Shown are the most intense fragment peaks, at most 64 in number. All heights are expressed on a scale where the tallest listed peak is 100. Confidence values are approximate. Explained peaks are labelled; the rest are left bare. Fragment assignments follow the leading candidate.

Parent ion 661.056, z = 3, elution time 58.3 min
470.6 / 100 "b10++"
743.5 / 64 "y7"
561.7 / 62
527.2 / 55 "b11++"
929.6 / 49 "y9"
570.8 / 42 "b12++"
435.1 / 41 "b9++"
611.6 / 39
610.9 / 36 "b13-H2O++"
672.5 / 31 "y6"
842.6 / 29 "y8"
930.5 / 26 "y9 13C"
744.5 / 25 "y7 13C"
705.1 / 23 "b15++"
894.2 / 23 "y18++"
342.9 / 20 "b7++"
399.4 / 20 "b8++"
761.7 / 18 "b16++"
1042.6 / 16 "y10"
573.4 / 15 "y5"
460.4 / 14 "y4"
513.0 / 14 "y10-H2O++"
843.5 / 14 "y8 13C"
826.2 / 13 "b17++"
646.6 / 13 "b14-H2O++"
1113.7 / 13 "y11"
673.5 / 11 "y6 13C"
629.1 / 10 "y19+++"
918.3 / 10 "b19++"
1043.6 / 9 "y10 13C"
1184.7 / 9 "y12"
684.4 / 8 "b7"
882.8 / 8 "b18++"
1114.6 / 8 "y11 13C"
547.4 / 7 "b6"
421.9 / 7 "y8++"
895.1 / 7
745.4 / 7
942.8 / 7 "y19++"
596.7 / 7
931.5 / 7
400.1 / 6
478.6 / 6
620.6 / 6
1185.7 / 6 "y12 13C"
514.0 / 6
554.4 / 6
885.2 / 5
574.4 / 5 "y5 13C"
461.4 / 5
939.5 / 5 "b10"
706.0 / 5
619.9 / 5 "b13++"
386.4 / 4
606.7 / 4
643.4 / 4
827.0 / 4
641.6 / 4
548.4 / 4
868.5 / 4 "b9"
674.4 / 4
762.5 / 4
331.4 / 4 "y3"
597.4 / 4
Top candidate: PPPSPAHLAALSVAVIELAK
ID confidence: 0.99
Also possible: -
Modifications: none
Chemical formula: C92H153N23O25
Calculated mass: 1980.1408 Da
Explained intensity: 80%
Cleavages seen: 16 of 19
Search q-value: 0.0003
Cleavage: one end was not made by the enzyme
Order not shown by the fragments: P3-A6

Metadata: Sample details: run type: standard; material: synthetic tryptic peptide pool. Instrument and fragmentation method: Orbitrap Fusion ETD, CID. Fragments were measured at unit resolution, so match them within 0.5 m/z. No biological sample was used; the peptides were synthesised.